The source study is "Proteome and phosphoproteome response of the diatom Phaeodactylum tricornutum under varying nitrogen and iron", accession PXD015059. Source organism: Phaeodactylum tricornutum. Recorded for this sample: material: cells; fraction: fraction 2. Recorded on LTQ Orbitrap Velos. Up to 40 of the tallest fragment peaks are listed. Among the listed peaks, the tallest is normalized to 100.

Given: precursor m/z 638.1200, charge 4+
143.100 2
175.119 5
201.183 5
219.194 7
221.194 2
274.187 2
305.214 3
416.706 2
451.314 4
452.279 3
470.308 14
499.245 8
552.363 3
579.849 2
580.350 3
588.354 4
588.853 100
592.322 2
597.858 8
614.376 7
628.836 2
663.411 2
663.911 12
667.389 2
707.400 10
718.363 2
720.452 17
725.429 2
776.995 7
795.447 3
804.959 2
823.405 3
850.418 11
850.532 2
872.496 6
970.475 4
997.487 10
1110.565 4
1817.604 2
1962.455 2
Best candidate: (itraq8)-TADGSNFLIVK(itraq8)QDTK(itraq8)
How sure: 0.99
Matched intensity: 31%
Bond coverage: 10 of 14
Neutral mass: 2548.451 Da
Order taken from the database: T1-D3, G4-N6
Ion assignments: 305.214 whole tag, 451.314 y(1), 552.363 y(2), 592.322 b(3), 614.376 y(5)^2, 663.911 y(6)^2, 667.389 y(3), 718.363 b(5)-H2O, 720.452 y(7)^2, 776.995 y(8)^2, 795.447 y(4), 850.418 b(6), 850.532 y(9)^2, 997.487 b(7), 1110.565 b(8)